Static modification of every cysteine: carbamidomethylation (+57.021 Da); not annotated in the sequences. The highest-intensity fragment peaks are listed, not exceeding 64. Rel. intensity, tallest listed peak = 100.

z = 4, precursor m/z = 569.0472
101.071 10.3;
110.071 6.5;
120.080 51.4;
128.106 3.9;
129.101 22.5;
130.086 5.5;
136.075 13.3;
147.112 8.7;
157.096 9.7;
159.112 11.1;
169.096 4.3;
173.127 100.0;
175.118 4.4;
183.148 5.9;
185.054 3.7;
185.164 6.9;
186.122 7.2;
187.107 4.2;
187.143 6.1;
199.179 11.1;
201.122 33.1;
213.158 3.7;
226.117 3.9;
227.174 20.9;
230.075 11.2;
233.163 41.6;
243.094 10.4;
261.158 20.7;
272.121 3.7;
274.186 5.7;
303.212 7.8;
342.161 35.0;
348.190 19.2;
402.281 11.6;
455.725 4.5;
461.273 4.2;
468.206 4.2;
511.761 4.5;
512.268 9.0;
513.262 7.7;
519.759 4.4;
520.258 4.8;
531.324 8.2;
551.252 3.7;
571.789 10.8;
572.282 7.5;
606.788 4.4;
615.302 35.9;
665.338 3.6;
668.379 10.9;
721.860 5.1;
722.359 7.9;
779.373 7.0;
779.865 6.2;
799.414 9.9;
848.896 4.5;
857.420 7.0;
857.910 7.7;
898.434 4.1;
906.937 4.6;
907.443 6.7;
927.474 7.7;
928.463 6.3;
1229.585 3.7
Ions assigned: 101.071 [immonium Q], 110.071 [immonium H], 120.080 [immonium F], 129.101 [y1-H2O], 130.086 [y1-NH3], 147.112 [y1], 157.096 [internal VG], 159.112 [internal VS-CO], 169.096 [internal VS-H2O], 173.127 [a2], 185.164 [internal IV-CO], 187.107 [internal VS], 201.122 [b2], 213.158 [internal IV], 230.075 [internal DN], 233.163 [internal IF-CO], 261.158 [internal IF], 272.121 [internal GVD], 303.212 [y2], 348.190 [b3], 402.281 [y3], 455.725 [y7-NH3^2], 461.273 [b4], 519.759 [y8-NH3^2], 520.258 [y8-NH3^2 isotope], 531.324 [y4], 571.789 [y9^2], 606.788 [y10-NH3^2], 615.302 [y10^2], 668.379 [y5], 721.860 [y12^2], 722.359 [y12^2 isotope], 779.373 [y13^2], 799.414 [y6], 848.896 [y15-NH3^2], 857.420 [y15^2], 898.434 [y16-NH3^2], 906.937 [y16^2], 907.443 [y16^2 isotope], 927.474 [y7], 928.463 [b9-NH3], 1229.585 [y10]
Proposed peptides:
1) SIFIVGVDNVSSQQMHEVRK | 99%
Modified residues: none
Mass error: -1.6 ppm
Matched intensity: 75%
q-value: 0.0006
Precursor neutral mass: 2272.160 Da
Order not fixed by the main ion series: S1-I2, G6-V7, N9-V10, S12-Q13

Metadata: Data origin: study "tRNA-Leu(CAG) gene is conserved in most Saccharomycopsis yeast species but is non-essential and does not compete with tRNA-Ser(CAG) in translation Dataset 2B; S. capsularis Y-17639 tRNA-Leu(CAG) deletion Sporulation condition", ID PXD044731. The sample was obtained from Saccharomycopsis capsularis. Digest: trypsin. Acquisition details: instrument Q Exactive, fragmentation HCD.